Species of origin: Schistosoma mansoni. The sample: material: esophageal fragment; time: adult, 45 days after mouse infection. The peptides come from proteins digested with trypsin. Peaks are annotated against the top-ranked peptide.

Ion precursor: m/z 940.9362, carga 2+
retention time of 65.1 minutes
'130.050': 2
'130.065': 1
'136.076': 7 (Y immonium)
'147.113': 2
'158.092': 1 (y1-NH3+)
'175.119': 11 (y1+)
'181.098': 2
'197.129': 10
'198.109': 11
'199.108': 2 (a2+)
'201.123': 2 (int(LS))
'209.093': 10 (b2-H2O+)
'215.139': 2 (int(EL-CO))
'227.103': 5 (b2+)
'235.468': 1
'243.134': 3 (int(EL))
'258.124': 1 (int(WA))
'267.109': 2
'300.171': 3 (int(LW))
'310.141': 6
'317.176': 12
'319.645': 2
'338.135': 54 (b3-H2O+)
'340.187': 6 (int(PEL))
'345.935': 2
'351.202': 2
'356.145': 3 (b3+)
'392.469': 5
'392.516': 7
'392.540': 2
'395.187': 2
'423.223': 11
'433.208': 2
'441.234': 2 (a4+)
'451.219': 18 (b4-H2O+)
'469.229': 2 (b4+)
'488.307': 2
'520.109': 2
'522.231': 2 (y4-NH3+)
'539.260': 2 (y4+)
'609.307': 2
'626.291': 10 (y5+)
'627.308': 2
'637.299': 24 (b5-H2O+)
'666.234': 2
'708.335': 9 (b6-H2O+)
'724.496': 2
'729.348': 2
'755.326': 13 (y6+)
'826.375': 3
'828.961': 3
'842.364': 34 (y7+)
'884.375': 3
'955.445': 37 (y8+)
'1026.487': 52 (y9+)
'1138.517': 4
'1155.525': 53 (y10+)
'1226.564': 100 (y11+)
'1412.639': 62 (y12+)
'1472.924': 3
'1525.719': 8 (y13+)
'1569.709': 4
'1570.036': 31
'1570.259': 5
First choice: EPELWAEALSESNSYR [almost certain]
Molecular formula: C82H121N21O30
Monoisotopic mass: 1879.8588 Da
Precursor mass error: -0.5 ppm
Share of listed intensity explained: 78%
Protein: Clathrin heavy chain (A0A3Q0KQD5)
Position in protein: 953-968
Taxon: Schistosoma mansoni
Order not fixed by the main ion series: E1-P2, N13-Y15